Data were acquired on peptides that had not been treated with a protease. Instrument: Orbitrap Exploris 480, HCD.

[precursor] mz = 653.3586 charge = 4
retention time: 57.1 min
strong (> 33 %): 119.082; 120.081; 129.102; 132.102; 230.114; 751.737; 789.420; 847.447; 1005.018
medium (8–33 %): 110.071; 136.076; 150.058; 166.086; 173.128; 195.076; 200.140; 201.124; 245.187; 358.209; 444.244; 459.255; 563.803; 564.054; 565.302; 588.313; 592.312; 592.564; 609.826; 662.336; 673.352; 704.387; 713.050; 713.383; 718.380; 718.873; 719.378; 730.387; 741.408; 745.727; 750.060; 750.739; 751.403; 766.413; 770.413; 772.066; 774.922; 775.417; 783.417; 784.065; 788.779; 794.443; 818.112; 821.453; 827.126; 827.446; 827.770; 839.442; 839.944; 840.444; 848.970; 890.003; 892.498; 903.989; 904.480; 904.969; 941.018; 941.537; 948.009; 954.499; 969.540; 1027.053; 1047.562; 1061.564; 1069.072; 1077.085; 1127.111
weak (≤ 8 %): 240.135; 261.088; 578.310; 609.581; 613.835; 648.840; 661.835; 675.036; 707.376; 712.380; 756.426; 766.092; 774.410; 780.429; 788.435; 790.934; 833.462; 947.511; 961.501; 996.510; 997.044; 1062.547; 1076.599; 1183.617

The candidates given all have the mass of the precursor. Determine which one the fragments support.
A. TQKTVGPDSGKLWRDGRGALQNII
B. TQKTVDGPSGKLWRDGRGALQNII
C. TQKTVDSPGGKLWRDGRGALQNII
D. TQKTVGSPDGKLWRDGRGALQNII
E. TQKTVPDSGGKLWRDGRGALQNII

TQKTVDGPSGKLWRDGRGALQNII, option B.

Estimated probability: 0.99
Marked peaks:
789.42	b22 3+
230.11	b2
751.74	y21 3+
132.10	y1
751.40	b21 3+
794.44	y22 3+
673.35	b6
969.54	y18 2+
1027.05	y19 2+
848.97	y15 2+
941.54	y9
1127.11	y21 2+
892.50	y16 2+
459.26	b4
941.02	y17 2+
245.19	y2
444.24	int(KTVD)
730.39	b7
827.13	b23 3+
358.21	b3
961.50	b18-H2O 2+
756.43	y13 2+
1076.60	y20 2+
1183.62	b22 2+